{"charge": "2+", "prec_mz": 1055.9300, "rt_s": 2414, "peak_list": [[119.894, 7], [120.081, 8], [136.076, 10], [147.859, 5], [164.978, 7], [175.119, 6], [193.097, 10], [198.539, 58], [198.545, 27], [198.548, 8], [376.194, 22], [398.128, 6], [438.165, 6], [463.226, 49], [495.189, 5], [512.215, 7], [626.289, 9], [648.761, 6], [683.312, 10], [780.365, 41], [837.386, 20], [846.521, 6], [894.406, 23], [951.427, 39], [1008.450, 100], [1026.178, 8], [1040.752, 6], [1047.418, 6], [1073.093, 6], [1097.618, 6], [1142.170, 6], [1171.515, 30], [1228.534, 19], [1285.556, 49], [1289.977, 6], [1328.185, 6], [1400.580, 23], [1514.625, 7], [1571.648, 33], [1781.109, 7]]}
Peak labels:
175.119  y1
376.194  y4
463.226  y5
626.289  y6
683.312  y7
780.365  y8
837.386  y9
894.406  y10
951.427  y11
1008.450  y12
1171.515  y13
1228.534  y14
1285.556  y15
1400.580  y16
1514.625  y17
1571.648  y18
193.097  a2
1047.418  precursor-NH3²⁺
120.081  immonium F
136.076  immonium Y
Possible identities:
- GYN[Deamidated]GFGNDGGYGGGGPGYSGGSR (prob. 98%)
Modified residues: deamidation on N3; Formula: C89H119N27O34; Calculated mass: 2109.8413 Da; Precursor error: +2.0 ppm; Matched intensity: 72%; Protein: Heterogeneous nuclear ribonucleoprotein A1 (HNRNPA1, P09651); Species: Homo sapiens; Observed mass: 2109.845 Da

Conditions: Species sampled: Homo sapiens. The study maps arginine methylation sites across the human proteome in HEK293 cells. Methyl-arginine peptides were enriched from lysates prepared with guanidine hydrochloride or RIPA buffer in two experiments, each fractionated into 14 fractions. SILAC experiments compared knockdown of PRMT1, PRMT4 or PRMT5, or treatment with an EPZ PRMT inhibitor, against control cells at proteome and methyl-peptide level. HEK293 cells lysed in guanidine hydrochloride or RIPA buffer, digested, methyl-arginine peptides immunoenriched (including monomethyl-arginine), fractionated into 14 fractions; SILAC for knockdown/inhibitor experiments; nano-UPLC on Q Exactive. Experimental condition: strain: HEK293; material: cells; fraction: 06. The fragments were produced by HCD.